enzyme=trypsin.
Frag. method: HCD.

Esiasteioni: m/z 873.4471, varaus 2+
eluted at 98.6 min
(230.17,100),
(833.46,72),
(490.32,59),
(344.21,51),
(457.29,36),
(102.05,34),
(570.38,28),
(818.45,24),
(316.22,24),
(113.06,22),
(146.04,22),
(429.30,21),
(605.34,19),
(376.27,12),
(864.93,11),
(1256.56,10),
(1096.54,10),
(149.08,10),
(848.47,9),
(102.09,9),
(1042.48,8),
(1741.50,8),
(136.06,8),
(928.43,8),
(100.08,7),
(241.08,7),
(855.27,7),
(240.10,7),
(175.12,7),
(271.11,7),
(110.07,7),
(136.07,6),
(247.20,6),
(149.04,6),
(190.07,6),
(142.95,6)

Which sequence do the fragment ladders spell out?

At charge 2+, a precursor m/z of 873.4471 gives a neutral mass of 1744.880 Da.

From a start of water plus a proton (19.018), the y ions read from the C-terminal end:
y1 376.27: +357.25 = K(+229.16)
y2 490.32: +114.05 = N
y3 605.34: +115.02 = D
y5 818.45: +213.11 = perhaps G + R, or N + V (order unknown)
Going from the last y ion to the whole peptide (MH+): 927.44 = an unassigned stretch

Reading from the N-terminal end, the b series starts at a proton (1.007):
b1 344.21: +343.20 = N with the terminal +229.16
b2 457.29: +113.08 = L/I
b3 570.38: +113.09 = L/I
b? 928.43: +358.05 = an unassigned stretch
b? 1042.48: +114.05 = N
b? 1256.56: +214.08 = perhaps D + V (order unknown)
Going from the last b ion to the whole peptide (MH+ minus water): 471.32 = perhaps K(+229.16) + N (order unknown)

Across the two ladders, b 1042.48 to the complement of y 605.34: 99.07 = V

These singly charged ions give only part of the sequence: (+229.16)-NLL[358.05]NVDNK(+229.16). Any L could be I.

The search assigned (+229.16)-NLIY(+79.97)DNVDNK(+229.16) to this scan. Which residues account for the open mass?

- Y(+79.97)D: calculated 358.057, observed 358.05
The peptide's calculated mass is 1744.880 Da.

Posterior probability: 99%
Peak annotations: 136.07 immonium Y, 230.17 tag ion, 316.22 a1, 344.21 b1, 376.27 y1, 429.30 a2, 457.29 b2, 490.32 y2, 570.38 b3, 605.34 y3, 818.45 y5, 864.93 p-NH3 2+, 928.43 b5, 1042.48 b6, 1256.56 b8